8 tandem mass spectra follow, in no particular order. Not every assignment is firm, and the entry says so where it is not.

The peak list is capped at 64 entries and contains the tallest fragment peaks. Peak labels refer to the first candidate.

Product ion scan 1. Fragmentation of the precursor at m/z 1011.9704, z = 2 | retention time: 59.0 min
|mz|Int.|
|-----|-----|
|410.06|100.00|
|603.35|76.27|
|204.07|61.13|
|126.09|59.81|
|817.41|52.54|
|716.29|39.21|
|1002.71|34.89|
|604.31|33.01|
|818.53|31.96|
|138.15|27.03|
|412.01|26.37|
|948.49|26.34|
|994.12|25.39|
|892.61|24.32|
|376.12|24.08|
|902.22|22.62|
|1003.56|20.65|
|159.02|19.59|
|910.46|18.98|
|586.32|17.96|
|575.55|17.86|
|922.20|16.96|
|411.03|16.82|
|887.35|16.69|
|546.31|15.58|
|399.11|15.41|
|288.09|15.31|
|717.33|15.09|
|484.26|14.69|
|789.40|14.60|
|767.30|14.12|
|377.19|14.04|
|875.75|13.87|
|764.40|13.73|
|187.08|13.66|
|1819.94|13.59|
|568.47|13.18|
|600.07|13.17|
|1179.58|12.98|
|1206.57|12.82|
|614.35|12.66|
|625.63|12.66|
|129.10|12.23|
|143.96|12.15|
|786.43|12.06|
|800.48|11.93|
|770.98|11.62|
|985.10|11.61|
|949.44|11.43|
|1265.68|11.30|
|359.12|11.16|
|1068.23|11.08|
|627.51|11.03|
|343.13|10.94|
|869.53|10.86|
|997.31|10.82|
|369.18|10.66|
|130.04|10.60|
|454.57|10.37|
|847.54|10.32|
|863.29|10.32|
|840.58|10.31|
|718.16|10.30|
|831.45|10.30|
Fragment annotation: none
Possible peptides: unassigned

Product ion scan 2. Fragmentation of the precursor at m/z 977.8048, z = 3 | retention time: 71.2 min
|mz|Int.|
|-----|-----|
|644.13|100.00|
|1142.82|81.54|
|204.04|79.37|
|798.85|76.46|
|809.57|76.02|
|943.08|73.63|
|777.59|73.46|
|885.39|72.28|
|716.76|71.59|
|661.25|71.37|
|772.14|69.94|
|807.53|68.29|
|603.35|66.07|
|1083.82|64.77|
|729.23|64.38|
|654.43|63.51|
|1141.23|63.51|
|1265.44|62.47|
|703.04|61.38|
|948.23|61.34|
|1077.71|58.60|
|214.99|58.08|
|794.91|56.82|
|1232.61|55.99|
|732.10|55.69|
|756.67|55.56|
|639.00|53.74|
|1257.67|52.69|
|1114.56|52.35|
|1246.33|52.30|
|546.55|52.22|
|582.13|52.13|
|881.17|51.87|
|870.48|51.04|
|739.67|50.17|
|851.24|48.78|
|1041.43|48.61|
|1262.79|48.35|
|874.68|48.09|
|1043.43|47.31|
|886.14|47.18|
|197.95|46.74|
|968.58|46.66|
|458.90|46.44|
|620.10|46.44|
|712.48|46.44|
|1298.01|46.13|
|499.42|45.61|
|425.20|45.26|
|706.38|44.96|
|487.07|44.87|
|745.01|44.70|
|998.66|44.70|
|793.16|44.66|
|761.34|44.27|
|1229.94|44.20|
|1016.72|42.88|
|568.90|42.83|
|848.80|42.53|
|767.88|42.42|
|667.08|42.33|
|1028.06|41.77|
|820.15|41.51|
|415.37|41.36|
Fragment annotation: none
Possible peptides: no confident match

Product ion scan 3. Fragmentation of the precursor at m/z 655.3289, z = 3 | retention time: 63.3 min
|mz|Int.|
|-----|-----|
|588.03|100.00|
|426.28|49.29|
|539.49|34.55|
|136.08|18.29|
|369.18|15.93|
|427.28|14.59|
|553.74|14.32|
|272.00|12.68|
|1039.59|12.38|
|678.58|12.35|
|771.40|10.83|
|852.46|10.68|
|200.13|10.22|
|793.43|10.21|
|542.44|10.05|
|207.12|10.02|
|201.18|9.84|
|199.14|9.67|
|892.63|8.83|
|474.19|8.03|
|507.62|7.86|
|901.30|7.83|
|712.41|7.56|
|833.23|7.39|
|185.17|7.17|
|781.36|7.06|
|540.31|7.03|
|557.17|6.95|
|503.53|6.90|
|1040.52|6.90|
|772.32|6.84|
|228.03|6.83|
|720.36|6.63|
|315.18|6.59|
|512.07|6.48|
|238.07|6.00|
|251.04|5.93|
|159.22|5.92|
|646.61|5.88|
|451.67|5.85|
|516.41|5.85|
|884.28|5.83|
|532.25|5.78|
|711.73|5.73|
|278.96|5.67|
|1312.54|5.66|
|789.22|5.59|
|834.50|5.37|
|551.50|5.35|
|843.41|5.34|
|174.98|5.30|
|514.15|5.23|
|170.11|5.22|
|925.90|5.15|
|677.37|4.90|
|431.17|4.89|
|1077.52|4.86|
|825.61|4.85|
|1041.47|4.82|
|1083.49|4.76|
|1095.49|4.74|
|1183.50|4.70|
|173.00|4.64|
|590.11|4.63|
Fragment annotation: none
Possible peptides: unassigned

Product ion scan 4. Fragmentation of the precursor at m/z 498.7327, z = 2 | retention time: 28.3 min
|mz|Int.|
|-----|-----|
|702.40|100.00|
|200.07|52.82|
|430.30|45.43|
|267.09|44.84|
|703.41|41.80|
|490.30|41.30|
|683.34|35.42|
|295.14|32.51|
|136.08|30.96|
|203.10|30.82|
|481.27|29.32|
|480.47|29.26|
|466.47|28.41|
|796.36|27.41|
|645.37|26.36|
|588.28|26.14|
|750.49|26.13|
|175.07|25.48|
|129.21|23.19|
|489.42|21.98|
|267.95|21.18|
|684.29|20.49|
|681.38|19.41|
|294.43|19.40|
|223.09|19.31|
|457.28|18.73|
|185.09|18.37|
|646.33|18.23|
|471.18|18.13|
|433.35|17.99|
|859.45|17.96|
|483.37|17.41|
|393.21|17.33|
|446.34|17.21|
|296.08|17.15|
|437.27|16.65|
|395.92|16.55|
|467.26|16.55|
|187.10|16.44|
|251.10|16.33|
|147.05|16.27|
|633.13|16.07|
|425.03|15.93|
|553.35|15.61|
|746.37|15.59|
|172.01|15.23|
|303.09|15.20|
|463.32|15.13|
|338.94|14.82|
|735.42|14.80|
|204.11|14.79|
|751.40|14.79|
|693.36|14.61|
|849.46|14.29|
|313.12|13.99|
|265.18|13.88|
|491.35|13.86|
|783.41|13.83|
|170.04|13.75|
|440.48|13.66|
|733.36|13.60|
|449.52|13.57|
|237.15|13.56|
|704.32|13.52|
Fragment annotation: none
Possible peptides: unknown

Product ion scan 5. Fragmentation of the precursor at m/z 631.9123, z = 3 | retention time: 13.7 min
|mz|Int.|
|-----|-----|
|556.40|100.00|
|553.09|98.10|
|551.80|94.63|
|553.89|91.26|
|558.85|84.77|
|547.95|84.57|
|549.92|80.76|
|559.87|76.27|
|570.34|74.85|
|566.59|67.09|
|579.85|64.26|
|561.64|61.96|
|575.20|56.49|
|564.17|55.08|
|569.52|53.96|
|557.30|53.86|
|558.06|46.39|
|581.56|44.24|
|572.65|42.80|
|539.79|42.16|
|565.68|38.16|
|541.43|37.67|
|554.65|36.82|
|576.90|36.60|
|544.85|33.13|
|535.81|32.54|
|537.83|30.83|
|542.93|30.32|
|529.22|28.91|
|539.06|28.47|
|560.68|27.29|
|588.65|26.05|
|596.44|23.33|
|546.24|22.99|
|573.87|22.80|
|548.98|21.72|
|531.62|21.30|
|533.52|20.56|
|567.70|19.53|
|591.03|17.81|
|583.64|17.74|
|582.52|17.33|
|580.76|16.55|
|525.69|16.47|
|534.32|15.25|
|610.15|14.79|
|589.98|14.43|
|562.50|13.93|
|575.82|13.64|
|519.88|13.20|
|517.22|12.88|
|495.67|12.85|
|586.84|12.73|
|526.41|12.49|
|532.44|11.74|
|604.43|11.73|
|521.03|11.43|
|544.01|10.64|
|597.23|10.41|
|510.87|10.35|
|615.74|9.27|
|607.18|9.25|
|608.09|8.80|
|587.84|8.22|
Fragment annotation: none
Possible peptides: unassigned

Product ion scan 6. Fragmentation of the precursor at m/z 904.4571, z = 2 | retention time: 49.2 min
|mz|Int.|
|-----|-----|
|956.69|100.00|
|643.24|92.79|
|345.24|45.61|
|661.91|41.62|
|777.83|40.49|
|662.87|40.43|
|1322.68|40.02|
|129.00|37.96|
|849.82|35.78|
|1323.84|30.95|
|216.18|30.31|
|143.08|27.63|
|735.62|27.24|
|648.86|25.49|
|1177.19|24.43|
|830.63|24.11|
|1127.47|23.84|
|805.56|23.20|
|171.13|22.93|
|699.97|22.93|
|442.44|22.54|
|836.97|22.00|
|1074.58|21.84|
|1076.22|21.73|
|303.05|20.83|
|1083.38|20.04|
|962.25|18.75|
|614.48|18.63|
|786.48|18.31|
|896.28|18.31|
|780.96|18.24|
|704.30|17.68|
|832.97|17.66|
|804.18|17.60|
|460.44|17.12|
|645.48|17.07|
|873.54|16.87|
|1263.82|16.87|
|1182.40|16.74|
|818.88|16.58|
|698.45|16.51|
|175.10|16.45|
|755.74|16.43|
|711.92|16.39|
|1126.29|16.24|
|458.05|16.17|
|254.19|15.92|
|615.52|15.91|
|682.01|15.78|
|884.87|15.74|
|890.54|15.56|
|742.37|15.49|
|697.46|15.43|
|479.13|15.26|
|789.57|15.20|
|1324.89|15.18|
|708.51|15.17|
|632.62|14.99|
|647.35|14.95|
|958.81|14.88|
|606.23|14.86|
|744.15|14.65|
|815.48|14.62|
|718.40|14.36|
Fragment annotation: none
Possible peptides: no reliable match

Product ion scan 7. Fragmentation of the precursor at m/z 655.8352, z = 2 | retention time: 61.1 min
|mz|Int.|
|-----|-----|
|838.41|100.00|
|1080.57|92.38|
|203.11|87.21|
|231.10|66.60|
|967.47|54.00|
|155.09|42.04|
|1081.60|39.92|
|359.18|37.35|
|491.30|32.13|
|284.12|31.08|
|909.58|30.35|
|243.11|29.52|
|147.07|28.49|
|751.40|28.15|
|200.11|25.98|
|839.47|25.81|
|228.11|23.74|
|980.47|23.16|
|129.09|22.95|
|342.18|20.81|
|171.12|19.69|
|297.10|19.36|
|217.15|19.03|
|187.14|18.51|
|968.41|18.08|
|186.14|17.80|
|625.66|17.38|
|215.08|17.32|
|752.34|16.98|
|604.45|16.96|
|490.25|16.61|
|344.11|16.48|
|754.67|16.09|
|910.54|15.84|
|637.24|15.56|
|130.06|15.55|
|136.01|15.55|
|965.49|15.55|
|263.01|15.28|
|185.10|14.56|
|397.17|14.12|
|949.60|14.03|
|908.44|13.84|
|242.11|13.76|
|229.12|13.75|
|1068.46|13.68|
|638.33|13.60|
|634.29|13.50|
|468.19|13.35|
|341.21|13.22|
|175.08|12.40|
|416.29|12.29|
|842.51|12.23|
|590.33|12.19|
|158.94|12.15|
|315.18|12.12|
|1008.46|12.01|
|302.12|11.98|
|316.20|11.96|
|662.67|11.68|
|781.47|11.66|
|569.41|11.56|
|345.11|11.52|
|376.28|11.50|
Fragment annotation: 838.41: y_7; 1080.57: y_9; 203.11: a_2; 231.10: b_2; 967.47: y_8; 1081.60: y_9 iso1; 359.18: y_3-NH3; 491.30: y_4; 147.07: y_1; 751.40: y_6; 839.47: y_7 iso1; 129.09: y_1-H2O; 968.41: y_8 iso1; 752.34: y_6 iso1; 604.45: y_5; 344.11: b_3; 1008.46: a_9; 376.28: y_3 or y_6++
Possible peptides:
- VMLESFIDTQK - 99%

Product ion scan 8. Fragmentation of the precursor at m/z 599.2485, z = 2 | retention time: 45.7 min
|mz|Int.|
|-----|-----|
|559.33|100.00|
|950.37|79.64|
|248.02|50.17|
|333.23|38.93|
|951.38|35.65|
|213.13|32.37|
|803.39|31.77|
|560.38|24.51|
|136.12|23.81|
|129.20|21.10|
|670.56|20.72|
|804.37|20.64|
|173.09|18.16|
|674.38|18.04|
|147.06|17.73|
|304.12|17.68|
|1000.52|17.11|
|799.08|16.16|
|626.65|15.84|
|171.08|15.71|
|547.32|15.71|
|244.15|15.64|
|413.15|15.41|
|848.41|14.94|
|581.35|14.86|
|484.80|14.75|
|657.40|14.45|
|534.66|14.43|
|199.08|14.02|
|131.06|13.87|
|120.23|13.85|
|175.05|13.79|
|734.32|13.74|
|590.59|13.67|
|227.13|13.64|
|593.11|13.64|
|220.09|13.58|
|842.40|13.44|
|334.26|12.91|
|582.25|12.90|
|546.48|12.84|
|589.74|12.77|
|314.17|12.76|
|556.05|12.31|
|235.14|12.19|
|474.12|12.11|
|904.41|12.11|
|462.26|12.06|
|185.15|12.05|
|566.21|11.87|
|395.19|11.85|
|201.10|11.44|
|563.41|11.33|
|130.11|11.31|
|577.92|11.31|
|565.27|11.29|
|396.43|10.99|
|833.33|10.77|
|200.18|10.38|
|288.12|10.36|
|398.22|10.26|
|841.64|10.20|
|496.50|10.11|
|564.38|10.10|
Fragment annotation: 559.33: y_4; 950.37: y_7; 248.02: b_2; 333.23: y_2; 951.38: y_7 iso1; 803.39: y_6; 560.38: y_4 iso1; 804.37: y_6 iso1; 674.38: y_5; 147.06: y_1; 120.23: immonium F; 220.09: a_2; 462.26: y_3; 395.19: b_3
Possible peptides:
- SC(cam)FEDPEWK - 99%

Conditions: Sample source (organism): Homo sapiens. Experimental condition: strain: HEK293T; material: cells; treatment: biotin; extract: streptavidin pull-down of biotinylated proteins. Proteolysis was carried out with trypsin. Peptides were fragmented with HCD and the spectra were recorded on Orbitrap Fusion. Expect fragment mass errors of up to 0.5 m/z.